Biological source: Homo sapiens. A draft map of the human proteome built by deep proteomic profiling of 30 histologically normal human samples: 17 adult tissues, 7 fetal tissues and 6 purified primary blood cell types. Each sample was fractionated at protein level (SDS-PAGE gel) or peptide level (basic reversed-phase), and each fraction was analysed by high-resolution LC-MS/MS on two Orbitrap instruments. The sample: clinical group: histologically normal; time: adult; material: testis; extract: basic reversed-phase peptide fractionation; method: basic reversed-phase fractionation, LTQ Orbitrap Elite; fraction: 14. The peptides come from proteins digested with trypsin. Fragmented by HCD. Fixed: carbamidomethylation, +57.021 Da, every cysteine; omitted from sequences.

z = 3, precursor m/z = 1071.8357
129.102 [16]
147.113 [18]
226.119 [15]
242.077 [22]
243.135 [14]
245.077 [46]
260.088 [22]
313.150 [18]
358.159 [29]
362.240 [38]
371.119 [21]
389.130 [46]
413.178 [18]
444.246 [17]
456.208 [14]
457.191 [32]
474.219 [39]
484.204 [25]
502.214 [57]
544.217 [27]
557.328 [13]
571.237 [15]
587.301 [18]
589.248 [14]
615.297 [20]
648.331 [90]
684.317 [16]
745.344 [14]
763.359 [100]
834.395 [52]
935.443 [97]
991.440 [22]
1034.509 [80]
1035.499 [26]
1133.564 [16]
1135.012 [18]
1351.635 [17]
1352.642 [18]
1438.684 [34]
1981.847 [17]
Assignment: GSDELLSGSVLSSPNSNMSSMVVTAN(deam)GNDSKK [very high, 99%]
PTMs: deamidation on N26
Formula: C129H217N37O54S2
Theoretical neutral mass: 3212.4813 Da
Share of listed intensity explained: 78%
Backbone bonds with an ion: 12 of 31
Precursor neutral mass: 3212.485 Da
Order not shown by the fragments: G1-D3, S7-M18, S19-V22, G27-D29, S30-K31
Assignments: 129.102 y1-H2O | 147.113 y1 | 242.077 b3-H2O | 243.135 int EL | 245.077 int DE | 260.088 b3 | 358.159 int DEL | 362.240 y3 | 371.119 b4-H2O | 389.130 b4 | 413.178 int PNSN | 474.219 a5 | 484.204 b5-H2O | 502.214 b5 | 544.217 int PNSNM | 587.301 a6 | 615.297 b6 | 648.331 y6 | 684.317 b7-H2O | 745.344 y7-H2O | 763.359 y7 | 834.395 y8 | 935.443 y9 | 1034.509 y10 | 1438.684 y14